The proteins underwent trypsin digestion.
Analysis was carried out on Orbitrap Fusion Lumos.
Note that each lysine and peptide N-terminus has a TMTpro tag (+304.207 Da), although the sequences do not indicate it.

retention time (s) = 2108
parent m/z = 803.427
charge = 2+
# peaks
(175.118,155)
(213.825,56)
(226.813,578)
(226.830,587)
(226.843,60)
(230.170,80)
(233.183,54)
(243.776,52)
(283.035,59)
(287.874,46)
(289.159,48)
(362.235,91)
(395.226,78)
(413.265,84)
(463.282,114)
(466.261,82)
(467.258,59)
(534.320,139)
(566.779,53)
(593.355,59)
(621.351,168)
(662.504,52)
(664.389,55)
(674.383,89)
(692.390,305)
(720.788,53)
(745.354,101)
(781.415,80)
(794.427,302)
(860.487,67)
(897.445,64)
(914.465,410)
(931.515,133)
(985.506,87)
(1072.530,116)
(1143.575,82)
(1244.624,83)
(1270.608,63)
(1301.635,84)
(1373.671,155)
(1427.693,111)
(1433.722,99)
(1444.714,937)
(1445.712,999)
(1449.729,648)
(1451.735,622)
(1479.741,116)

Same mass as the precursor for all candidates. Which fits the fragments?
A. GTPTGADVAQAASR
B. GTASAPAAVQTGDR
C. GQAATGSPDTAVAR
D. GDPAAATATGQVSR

Answer: B
b and y ions that find a matching peak: 5 for A, 13 for B, 3 for C and 3 for D.

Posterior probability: 99%
Peak identities: y1 (175.118); y9 (914.465); y10 (985.506); y11 (1072.530); y12 (1143.575); y13 (1244.624); b1 (362.235); b2 (463.282); b3 (534.320); b4 (621.351); b5 (692.390); b7 (860.487); b8 (931.515); y9-NH3 (897.445); b5-H2O (674.383); a4 (593.355); a5 (664.389); parent-H2O²⁺ (794.427); int PAAVQ (467.258)